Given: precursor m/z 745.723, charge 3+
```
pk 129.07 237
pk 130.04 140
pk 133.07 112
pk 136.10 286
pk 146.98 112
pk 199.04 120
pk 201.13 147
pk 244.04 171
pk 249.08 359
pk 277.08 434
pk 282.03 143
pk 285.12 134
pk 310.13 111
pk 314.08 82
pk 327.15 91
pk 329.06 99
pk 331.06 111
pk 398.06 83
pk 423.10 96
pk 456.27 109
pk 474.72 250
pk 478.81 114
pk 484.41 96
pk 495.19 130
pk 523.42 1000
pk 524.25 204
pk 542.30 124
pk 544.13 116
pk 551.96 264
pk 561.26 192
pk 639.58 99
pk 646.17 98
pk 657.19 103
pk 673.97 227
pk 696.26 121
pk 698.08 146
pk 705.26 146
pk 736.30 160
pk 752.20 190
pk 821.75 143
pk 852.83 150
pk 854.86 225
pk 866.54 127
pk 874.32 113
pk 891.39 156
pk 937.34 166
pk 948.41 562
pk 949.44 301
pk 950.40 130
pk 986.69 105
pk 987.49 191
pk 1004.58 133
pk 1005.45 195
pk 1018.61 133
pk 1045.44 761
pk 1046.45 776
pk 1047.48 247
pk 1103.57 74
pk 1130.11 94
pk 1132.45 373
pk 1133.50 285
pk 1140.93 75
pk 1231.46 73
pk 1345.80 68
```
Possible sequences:
#1 LYIGNLSENVSPPDLESLFK - 0.99
Molecular formula: C102H159N23O33
Cleavages seen: 9 of 19
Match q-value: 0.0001
Precursor neutral mass: 2234.147 Da
Identified fragments: y_9++ = 523.42 | y_9 = 1045.44 | y_8 = 948.41 | b_2 = 277.08 | y_10 = 1132.45 | a_2 = 249.08 | y_8 13C = 949.44 | Imm-Y = 136.10 | y_10 13C = 1133.50 | y_8++ = 474.72 | y_1-H2O = 129.07 | b_5 = 561.26 | y_6 = 736.30 | b_5-NH3 = 544.13 | y_1 = 146.98 | b_10 = 1103.57 | y_11 = 1231.46 | y_12 = 1345.80

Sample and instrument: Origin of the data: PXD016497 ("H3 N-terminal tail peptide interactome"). Sample from Xenopus laevis. Sample conditions: material: egg extract; extract: biotinylated H3.3 N-terminal tail peptide pull-down, streptavidin beads. The peptides come from proteins digested with trypsin. Spectra were recorded on Orbitrap Fusion using HCD fragmentation. The fragment scans are low resolution (about ±0.5 m/z).